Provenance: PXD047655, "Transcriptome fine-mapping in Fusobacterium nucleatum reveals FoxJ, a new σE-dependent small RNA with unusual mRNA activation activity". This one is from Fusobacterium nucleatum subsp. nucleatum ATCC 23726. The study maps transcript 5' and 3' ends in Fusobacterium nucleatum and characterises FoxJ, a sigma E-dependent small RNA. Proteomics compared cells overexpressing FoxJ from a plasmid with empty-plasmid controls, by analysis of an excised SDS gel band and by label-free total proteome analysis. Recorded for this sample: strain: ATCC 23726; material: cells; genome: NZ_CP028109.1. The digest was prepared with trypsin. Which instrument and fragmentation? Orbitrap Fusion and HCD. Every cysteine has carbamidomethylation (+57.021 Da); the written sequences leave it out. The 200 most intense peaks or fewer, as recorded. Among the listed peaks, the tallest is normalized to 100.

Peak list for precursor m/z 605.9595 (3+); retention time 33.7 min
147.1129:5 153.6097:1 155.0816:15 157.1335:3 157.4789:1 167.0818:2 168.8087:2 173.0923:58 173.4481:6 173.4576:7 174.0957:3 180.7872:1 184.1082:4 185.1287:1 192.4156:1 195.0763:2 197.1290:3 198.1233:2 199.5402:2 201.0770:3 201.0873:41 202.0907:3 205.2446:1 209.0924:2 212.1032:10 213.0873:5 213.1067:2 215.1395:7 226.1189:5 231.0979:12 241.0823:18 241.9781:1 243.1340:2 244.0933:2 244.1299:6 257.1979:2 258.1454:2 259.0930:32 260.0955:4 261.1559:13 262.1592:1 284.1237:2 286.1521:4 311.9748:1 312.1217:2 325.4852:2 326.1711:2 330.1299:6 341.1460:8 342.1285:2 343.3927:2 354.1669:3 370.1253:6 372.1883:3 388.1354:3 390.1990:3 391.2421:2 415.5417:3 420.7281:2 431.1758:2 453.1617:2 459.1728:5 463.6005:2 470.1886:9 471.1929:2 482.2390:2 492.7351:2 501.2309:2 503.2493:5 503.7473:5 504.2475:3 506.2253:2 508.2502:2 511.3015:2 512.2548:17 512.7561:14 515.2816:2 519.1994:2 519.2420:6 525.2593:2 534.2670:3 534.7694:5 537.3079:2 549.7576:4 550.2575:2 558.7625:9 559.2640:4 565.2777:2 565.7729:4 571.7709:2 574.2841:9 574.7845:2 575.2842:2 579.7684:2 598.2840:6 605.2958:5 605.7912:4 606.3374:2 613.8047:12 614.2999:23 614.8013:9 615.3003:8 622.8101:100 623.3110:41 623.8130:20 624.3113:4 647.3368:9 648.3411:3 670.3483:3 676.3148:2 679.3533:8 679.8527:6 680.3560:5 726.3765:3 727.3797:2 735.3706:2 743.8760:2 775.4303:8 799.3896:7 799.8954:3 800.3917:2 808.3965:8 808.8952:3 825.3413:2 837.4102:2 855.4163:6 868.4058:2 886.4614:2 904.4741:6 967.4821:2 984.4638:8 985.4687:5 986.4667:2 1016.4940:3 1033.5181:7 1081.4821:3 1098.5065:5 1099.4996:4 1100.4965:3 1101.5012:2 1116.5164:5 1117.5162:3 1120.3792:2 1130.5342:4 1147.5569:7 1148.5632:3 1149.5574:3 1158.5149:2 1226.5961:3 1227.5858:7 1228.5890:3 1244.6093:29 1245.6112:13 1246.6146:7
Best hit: AEEEIPNEEKKEENK [99%]
Modifications: none | Calculated mass: 1814.8534 Da | Matched intensity: 73% | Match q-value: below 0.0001 | Source protein: Uncharacterized protein (HMPREF0397_0245, D5RAL0) | Protein positions: 222-236 | Neutral mass: 1814.857 Da | Residues the ladder does not order: A1-E2
Interpreted peaks: {"147.11": "y1", "261.16": "y2", "390.20": "y3", "519.24": "y4", "647.34": "y5", "775.43": "y6", "904.47": "y7", "1033.52": "y8", "1147.56": "y9", "574.28": "y9²⁺", "1244.61": "y10", "622.81": "y10²⁺", "679.35": "y11²⁺", "743.88": "y12²⁺", "808.40": "y13²⁺", "201.09": "b2", "330.13": "b3", "459.17": "b4", "244.13": "y2-NH3", "372.19": "y3-H2O", "501.23": "y4-H2O", "886.46": "y7-H2O", "1016.49": "y8-NH3", "1130.53": "y9-NH3", "565.28": "y9-H2O²⁺", "565.77": "y9-NH3²⁺", "1226.60": "y10-H2O", "1227.59": "y10-NH3", "613.80": "y10-H2O²⁺", "614.30": "y10-NH3²⁺", "670.35": "y11-H2O²⁺", "799.39": "y13-H2O²⁺", "312.12": "b3-H2O", "173.09": "a2", "431.18": "a4", "184.11": "PN-CO internal", "212.10": "PN internal", "215.14": "EI-CO internal", "231.10": "EE-CO internal", "241.08": "EE-H2O internal", "243.13": "EI internal", "244.09": "NE internal", "257.20": "KK internal", "258.15": "EK internal", "259.09": "EE internal", "341.15": "PNE internal", "370.13": "EEE-H2O internal", "388.14": "EEE internal", "470.19": "PNEE internal", "515.28": "EEKK internal", "598.28": "PNEEK internal", "726.38": "PNEEKK internal", "174.10": "a2 isotope", "202.09": "b2 isotope", "213.11": "PN internal isotope", "260.10": "EE internal isotope", "262.16": "y2 isotope", "471.19": "PNEE internal isotope", "574.78": "y9²⁺ isotope", "575.28": "y9²⁺ 2nd isotope", "614.80": "y10-NH3²⁺ isotope", "615.30": "y10-NH3²⁺ 2nd isotope", "623.31": "y10²⁺ isotope", "623.81": "y10²⁺ 2nd isotope", "624.31": "y10²⁺ 3rd isotope", "648.34": "y5 isotope", "679.85": "y11²⁺ isotope", "680.36": "y11²⁺ 2nd isotope", "727.38": "PNEEKK internal isotope", "799.90": "y13-H2O²⁺ isotope", "800.39": "y13-H2O²⁺ 2nd isotope", "808.90": "y13²⁺ isotope", "1148.56": "y9 isotope", "1149.56": "y9 2nd isotope", "1228.59": "y10-NH3 isotope", "1245.61": "y10 isotope", "1246.61": "y10 2nd isotope"}